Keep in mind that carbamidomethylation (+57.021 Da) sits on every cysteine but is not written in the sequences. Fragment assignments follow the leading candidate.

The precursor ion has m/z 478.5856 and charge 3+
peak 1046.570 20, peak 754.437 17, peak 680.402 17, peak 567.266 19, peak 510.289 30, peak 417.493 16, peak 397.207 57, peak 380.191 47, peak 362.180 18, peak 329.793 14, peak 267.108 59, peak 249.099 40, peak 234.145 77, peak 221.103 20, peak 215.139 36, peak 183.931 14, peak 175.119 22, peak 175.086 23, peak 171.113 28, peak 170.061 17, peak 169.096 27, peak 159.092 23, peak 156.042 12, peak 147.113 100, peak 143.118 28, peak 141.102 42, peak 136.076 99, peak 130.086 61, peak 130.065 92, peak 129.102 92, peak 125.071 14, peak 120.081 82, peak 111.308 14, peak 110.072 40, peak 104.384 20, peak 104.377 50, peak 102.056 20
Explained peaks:
147.113,y(1)+
234.145,y(2)+
397.207,y(3)+
510.289,y(4)+
680.402,y(6)+
267.108,b(2)+
380.191,b(3)+
129.102,y(1)-H2O+
130.086,y(1)-NH3+
249.099,b(2)-H2O+
362.180,b(3)-H2O+
102.056,a(1)+
143.118,int(GL-CO)
171.113,int(GL)
110.072,immonium H
136.076,immonium Y
159.092,immonium W
Candidate peptides:
- EHLWSTGLLYSK - 99%
Modifications: none; Formula: C67H100N16O19; Intensity explained: 59%; Bonds covered: 7 of 11; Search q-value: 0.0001; Protein match: Protein tex (tex, A0ABR4RHD6); Position in protein: 204-215; Neutral mass: 1432.735 Da

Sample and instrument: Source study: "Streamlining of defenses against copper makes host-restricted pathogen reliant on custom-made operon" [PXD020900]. The biological source of the sample is Bordetella bronchiseptica. French press lysis; ultracentrifugation into soluble and insoluble fractions; short SDS-PAGE stacking, one gel slice per sample, in-gel trypsin digestion; nanoLC C18 500 mm, 170 min gradient; Q Exactive HCD top-15 DDA. Sample details: material: cells; medium: Stainer-Scholte medium. The digest was prepared with trypsin. The mass spectrometer used for acquisition was Q Exactive.